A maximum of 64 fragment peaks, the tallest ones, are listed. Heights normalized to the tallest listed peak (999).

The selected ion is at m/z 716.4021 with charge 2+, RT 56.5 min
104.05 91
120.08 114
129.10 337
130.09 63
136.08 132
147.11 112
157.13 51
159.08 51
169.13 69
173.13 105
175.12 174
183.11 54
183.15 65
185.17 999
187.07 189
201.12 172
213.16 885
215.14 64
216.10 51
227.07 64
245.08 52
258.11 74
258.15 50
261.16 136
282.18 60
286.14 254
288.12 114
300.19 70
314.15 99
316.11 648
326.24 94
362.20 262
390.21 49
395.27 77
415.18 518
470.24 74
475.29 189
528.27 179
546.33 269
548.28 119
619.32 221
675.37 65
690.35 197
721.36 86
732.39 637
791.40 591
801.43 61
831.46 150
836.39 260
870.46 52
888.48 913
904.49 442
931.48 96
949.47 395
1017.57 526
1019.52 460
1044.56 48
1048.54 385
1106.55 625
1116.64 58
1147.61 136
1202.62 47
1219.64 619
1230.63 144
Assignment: IVLSMGVGEALTNK (99%)
Molecular formula: C62H110N16O20S
Monoisotopic mass: 1430.7803 Da
Share of listed intensity explained: 56%
Backbone bonds with an ion: 12 of 13
Order not shown by the fragments: I1-V2
Assigned peaks:
mz,ion
104.05,immonium M
129.10,y1-H2O
130.09,y1-NH3
147.11,y1
159.08,GE-CO internal
173.13,LS-CO internal
183.11,LS-H2O internal
185.17,a2
187.07,GE internal
201.12,LS internal
213.16,b2
215.14,LT internal
216.10,TN internal
258.11,GEA internal
261.16,y2
282.18,VLS-H2O internal
286.14,VGE internal
300.19,VLS internal
326.24,b3
362.20,y3
395.27,b4-H2O
475.29,y4
546.33,y5
675.37,y6
732.39,y7
831.46,y8
888.48,y9
1019.52,y10
1106.55,y11
1219.64,y12

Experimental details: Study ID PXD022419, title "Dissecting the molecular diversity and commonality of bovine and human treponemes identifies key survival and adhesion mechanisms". Sample details: organism: Treponema phagedenis; material: cell pellet. Proteins were digested with trypsin. Mass spectrometer: Q Exactive.